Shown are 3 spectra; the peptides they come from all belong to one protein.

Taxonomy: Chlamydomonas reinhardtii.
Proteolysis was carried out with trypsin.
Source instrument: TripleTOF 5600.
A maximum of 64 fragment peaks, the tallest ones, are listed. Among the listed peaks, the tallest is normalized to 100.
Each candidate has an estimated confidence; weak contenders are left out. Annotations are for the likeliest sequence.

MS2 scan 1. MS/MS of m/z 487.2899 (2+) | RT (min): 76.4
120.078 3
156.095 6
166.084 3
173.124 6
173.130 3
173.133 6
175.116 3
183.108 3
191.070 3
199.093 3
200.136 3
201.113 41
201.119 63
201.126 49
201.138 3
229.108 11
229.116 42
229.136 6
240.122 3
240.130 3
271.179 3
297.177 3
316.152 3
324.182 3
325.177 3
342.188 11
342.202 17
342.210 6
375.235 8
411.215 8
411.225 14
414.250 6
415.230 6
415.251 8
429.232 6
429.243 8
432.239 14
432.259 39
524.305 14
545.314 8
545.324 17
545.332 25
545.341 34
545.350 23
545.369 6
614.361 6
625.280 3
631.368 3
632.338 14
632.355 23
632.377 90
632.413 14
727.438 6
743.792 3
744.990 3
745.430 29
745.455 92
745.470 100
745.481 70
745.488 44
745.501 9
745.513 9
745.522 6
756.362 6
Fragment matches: 175.116 is y1 +R, 375.235 is y3 +SL, 432.259 is y4 +G, 545.341 is y5 +L, 632.377 is y6 +S, 745.455 is y7 +L, 229.116 is b2 +DI, 342.202 is b3 +L, 429.232 is b4 +S, 271.179 is y2-NH3, 414.250 is y4-H2O, 415.230 is y4-NH3, 614.361 is y6-H2O, 727.438 is y7-H2O, 411.225 is b4-H2O, 524.305 is b5-H2O, 201.126 is a2
Possible peptides:
1. DILSLGSLR [0.99]

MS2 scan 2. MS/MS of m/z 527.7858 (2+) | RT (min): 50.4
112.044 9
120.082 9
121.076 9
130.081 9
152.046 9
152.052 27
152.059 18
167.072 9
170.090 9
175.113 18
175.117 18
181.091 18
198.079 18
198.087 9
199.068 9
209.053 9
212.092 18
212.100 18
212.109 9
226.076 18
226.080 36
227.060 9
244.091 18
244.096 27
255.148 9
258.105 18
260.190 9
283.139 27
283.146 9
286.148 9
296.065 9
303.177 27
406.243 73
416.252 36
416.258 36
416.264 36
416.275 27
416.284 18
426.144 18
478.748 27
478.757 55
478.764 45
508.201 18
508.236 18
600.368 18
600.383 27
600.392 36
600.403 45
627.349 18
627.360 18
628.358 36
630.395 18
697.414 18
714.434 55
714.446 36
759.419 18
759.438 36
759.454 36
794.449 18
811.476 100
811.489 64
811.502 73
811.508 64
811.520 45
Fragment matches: 175.117 is y1 +R, 303.177 is y2 +Q, 416.264 is y3 +L, 600.383 is y5 +AL, 714.434 is y6 +N, 811.476 is y7 +P, 406.243 is y7^2, 244.091 is b2 +EN, 286.148 is y2-NH3, 794.449 is y7-NH3, 226.080 is b2-H2O, 283.139 is int(PNA)
Possible peptides:
1. ENPNALLQR [0.99]

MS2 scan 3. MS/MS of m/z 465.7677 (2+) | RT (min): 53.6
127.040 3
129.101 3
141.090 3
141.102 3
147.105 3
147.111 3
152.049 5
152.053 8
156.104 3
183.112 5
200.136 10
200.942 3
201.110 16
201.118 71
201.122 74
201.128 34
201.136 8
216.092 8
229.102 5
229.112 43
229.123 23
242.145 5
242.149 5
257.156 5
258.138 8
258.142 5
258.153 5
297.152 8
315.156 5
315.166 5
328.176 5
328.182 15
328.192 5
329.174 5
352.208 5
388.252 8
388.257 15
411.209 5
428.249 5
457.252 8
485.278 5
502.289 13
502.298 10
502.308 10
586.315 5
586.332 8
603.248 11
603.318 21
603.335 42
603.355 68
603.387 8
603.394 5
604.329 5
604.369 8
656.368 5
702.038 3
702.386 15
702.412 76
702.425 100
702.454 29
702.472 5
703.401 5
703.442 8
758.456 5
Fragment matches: 147.111 is y1 +K, 388.257 is y3 +LQ, 502.298 is y4 +N, 603.355 is y5 +T, 702.412 is y6 +V, 229.123 is b2 +DL, 328.182 is b3 +V, 656.368 is b6 +TNL, 129.101 is y1-H2O, 258.142 is y2-NH3, 485.278 is y4-NH3, 586.315 is y5-NH3, 201.122 is a2, 457.252 is precursor-NH3^2, 315.166 is int(VTN), 428.249 is int(LVTN)
Possible peptides:
1. DLVTNLQK [0.99]

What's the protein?
Small ribosomal subunit protein uS3c (rps3, Q08365).

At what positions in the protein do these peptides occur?
DLVTNLQK (114-121), DILSLGSLR (349-357), ENPNALLQR (536-544).

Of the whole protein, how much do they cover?
In residues: 26 of 712, or 4%.